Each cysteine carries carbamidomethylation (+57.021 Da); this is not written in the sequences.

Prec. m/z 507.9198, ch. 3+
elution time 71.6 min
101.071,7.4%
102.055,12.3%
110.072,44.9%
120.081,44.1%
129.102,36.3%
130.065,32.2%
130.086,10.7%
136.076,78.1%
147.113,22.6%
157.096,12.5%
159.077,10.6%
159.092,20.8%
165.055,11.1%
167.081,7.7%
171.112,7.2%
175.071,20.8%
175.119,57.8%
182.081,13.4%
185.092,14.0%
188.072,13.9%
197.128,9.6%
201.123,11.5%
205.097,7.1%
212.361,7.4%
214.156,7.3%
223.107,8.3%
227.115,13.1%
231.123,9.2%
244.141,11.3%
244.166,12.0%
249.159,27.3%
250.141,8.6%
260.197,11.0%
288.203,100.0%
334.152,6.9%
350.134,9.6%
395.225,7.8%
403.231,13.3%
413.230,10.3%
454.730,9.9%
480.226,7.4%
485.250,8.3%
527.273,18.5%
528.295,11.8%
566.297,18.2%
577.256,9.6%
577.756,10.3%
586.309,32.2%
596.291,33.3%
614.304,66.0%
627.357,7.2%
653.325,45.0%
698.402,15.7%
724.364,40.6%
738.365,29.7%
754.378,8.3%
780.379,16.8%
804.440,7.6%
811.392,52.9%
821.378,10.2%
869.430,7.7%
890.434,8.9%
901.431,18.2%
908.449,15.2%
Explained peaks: y1 +R = 175.119, y2 +L = 288.203, y3 +D = 403.231, y4 +Y = 566.297, y5 +S = 653.325, y6 +A = 724.364, y7 +S = 811.392, y8 +P = 908.449, y8²⁺ = 454.730, b2 +SR = 244.141, b4 +PW = 527.273, b5 +S = 614.304, b8 +PSA = 869.430, y8-H2O = 890.434, b2-NH3 = 227.115, b5-H2O = 596.291, b7-H2O = 780.379, a5 = 586.309, internal-SP-CO = 157.096, internal-SA = 159.077, internal-SP-H2O = 167.081, internal-SP = 185.092, immonium Y = 136.076, immonium W = 159.092
Candidate: SRPWSPSASYDLR (prob. 0.99)
Mass error: +0.2 ppm
Bonds covered: 10 of 12
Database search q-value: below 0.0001
Protein match: Anion exchange protein 3 (Slc4a3, P16283)
Residues: 220-232
Taxon: Mus musculus
Measured neutral mass: 1520.738 Da

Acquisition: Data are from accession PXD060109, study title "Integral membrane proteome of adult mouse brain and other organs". The biological source of the sample is Mus musculus. Proteins were cut into peptides with trypsin.